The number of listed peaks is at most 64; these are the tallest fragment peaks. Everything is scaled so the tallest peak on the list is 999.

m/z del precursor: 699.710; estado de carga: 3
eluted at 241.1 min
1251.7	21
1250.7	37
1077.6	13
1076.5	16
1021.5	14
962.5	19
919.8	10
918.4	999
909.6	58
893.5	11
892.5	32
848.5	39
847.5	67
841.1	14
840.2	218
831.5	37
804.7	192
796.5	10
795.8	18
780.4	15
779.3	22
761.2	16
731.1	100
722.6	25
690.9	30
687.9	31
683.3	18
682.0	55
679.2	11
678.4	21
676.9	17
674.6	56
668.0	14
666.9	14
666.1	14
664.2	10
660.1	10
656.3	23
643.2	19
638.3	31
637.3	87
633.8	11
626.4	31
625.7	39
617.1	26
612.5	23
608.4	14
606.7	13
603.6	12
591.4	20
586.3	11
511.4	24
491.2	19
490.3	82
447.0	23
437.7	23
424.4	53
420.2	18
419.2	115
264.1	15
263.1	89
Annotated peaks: 263.1 -> y2 +PF, 419.2 -> y3 +R, 490.3 -> y4 +A, 637.3 -> y5 +F, 847.5 -> y7 +PL, 424.4 -> y7^2+, 962.5 -> y8 +D, 1076.5 -> y9 +N, 591.4 -> b3 +(tmt)-TIF, 678.4 -> b4 +S, 779.3 -> b5 +T, 892.5 -> b6 +L, 1250.7 -> b9 +END, 625.7 -> b9^2+, 674.6 -> b10^2+ +P, 731.1 -> b11^2+ +L, 804.7 -> b12^2+ +F, 840.2 -> b13^2+ +A, 918.4 -> b14^2+ +R, 420.2 -> y3 iso1, 491.2 -> y4 iso1, 638.3 -> y5 iso1, 679.2 -> b4 iso1, 848.5 -> y7 iso1, 893.5 -> b6 iso1, 1077.6 -> y9 iso1, 1251.7 -> b9 iso1
Putative peptide: (tmt)-TIFSTLENDPLFARPF - secure, 99%
Formula: C96[13C]4H150N21[15N]O27; Calculated monoisotopic mass: 2096.1145 Da; Intensity explained: 78%; Backbone bonds with an ion: 12 of 15; Protein: Peroxisomal acyl-coenzyme A oxidase 3 (Acox3, Q63448); Organism: Rattus norvegicus; Measured neutral mass: 2096.108 Da; Cleavage: one end was not made by the enzyme

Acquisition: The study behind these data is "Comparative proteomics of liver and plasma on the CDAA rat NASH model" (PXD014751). Source organism: Rattus norvegicus. Proteolytic enzyme: trypsin. Instrument: Orbitrap Fusion Lumos; fragmentation: CID. Fragment masses are of low resolution, good to about 0.5 m/z.